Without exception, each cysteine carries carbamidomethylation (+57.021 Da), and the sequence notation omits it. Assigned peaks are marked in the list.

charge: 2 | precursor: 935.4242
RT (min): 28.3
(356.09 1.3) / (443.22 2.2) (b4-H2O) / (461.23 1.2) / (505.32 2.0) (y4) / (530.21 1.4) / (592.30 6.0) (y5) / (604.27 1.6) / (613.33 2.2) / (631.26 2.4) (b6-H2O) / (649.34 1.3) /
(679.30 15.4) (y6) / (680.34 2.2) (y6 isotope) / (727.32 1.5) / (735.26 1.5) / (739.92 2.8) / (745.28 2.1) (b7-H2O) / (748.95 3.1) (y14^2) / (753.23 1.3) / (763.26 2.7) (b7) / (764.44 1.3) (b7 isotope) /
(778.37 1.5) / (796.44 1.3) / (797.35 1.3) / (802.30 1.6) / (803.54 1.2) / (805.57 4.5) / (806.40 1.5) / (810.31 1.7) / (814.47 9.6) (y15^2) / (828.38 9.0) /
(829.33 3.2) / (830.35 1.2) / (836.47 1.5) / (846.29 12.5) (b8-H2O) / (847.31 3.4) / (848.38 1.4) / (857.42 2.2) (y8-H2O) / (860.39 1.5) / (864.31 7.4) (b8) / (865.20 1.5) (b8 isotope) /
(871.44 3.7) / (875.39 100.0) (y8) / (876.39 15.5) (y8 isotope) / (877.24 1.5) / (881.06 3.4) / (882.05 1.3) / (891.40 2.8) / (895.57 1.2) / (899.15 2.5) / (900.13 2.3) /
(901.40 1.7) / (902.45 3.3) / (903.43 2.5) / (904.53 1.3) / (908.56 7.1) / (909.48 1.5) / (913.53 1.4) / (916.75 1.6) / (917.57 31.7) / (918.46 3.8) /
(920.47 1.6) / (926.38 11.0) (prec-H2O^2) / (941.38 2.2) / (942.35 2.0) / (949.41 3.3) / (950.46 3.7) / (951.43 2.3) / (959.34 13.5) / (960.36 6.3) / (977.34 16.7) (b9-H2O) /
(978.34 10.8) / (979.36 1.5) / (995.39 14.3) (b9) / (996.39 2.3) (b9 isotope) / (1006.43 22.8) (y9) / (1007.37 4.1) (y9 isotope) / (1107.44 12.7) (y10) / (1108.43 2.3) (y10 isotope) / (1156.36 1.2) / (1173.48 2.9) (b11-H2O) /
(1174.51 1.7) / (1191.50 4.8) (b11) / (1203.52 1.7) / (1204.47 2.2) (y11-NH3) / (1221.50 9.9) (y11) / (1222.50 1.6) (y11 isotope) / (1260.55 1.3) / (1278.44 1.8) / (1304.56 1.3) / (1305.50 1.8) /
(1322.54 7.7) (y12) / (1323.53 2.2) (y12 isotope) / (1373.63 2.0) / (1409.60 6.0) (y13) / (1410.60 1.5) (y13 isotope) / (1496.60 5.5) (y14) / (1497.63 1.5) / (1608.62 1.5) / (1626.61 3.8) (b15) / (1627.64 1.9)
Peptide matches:
#1 EIMSSTNTMPVSSCTPK [0.99]
PTMs: only the fixed ones; Molecular formula: C75H128N20O29S3; Theoretical neutral mass: 1868.8318 Da; Cleavages seen: 12 of 16; Observed mass: 1868.834 Da

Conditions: Sample details: run type: standard; material: synthetic tryptic peptide pool. Setup: Orbitrap Fusion ETD, CID. Fragment tolerance: 0.5 m/z. The sample consists of synthetic peptides.